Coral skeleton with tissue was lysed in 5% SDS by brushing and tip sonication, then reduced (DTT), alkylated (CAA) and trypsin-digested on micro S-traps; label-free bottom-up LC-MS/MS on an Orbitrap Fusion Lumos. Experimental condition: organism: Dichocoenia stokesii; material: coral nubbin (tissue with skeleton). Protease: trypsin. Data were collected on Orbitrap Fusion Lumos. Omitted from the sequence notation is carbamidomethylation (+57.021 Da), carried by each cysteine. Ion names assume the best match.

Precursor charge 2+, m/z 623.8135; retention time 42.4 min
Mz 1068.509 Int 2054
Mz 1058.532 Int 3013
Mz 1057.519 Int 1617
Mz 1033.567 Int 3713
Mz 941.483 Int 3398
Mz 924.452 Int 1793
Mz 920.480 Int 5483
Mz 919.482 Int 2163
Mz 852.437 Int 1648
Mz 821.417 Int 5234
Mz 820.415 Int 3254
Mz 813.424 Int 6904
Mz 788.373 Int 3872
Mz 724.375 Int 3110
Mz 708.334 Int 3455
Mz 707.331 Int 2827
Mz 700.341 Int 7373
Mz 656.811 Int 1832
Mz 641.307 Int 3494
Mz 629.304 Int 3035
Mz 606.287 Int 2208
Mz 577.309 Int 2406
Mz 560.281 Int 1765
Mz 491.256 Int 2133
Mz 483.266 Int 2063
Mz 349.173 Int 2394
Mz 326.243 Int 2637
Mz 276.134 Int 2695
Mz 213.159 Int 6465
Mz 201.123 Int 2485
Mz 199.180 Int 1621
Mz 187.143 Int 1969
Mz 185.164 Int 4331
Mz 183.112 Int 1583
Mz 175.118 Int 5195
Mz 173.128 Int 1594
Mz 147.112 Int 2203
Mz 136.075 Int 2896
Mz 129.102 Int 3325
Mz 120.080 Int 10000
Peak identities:
120.080: imm F
700.341: y5
813.424: y6
175.118: y1
941.483: y7
629.304: y4
136.075: imm Y
924.452: y7-NH3
Peptide candidates: {"SAFQLAYQYR": "very strong"}
Molecular formula: C58H83N15O16 | Theoretical neutral mass: 1245.6142 Da | Backbone bonds with an ion: 5 of 9 | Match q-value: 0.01 | Observed mass: 1245.612 Da | Residues whose order the peaks leave open: S1-F3, Y7-Y9